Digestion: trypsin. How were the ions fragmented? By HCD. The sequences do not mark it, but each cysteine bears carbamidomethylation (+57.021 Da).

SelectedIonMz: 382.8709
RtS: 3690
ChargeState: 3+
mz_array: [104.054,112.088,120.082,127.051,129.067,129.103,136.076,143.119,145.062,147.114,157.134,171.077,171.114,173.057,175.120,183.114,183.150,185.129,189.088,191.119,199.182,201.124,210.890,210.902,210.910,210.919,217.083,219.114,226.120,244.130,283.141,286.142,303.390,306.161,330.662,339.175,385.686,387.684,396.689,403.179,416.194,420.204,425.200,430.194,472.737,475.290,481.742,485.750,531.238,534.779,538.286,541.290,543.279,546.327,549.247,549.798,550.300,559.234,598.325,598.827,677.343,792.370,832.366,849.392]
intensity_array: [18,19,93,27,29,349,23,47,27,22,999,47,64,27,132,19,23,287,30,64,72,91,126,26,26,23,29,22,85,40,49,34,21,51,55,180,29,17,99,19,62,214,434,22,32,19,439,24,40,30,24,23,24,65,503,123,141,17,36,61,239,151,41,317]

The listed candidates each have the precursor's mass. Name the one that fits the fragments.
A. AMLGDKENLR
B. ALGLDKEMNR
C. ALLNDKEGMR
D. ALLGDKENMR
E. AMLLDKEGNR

D; ALLGDKENMR.

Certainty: almost certain
Ion assignments: y1 175.120; y2 306.161; y3 420.204; y4 549.247; y5 677.343; y5++ 339.175; y6 792.370; y6++ 396.689; y7 849.392; y7++ 425.200; y8++ 481.742; y9++ 538.286; b2 185.129; y3-NH3 403.179; y4-H2O 531.238; y5-NH3++ 330.662; y6-H2O++ 387.684; y7-NH3 832.366; y7-H2O++ 416.194; y8-H2O++ 472.737; a2 157.134; internal-LG-CO 143.119; internal-GD-CO 145.062; internal-LG 171.114; internal-GD 173.057; internal-DK 244.130; internal-LGD 286.142; internal-GDKE 430.194; M immonium 104.054; R-NH3 immonium 112.088